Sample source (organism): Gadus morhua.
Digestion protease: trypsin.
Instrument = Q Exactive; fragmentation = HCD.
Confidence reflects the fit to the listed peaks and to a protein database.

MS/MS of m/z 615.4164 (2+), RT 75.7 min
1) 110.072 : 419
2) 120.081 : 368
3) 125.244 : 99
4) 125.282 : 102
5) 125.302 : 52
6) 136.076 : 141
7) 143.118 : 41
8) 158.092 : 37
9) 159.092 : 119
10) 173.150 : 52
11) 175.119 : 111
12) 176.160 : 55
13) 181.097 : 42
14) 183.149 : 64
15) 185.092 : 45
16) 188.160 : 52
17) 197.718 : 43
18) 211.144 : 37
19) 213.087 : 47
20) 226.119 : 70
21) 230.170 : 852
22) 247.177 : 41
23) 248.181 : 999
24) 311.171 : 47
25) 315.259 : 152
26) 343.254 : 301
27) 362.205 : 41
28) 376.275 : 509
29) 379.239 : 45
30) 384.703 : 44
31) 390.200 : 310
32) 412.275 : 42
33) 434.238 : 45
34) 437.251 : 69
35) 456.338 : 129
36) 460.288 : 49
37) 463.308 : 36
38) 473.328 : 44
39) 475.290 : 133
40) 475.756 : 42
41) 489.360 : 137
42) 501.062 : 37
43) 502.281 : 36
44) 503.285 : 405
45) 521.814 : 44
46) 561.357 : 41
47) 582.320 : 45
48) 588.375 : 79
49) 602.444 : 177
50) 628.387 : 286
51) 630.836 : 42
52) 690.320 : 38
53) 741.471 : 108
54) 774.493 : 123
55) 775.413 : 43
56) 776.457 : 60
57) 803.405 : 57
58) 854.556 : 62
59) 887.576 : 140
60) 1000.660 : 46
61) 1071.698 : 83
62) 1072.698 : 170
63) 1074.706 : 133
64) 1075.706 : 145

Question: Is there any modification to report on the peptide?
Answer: Yes, it has a TMT 6/10/11-plex tag on the N-terminus and a TMT 6/10/11-plex tag on K7.

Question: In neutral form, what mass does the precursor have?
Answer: Taking the proton mass 1.00728 off the m/z and then multiplying by 2 gives 1228.818 Da.

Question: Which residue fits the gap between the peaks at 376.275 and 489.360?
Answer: Gap 113.085: leucine or isoleucine (L/I), residue mass 113.084.

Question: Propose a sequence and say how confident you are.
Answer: [+229.1629]-LLGDLIK[+229.1629] 0.95

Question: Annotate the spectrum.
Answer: 230.170: whole tag, 315.259: a1, 343.254: b1, 376.275: y1, 379.239: y5-NH3^2, 456.338: b2, 489.360: y2, 602.444: y3, 628.387: b4, 741.471: b5, 774.493: y5, 854.556: b6, 887.576: y6

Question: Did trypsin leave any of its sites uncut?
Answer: Missed cleavages: none.

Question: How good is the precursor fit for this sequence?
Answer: Compared with the calculated m/z (615.4153), the error amounts to +1.8 ppm.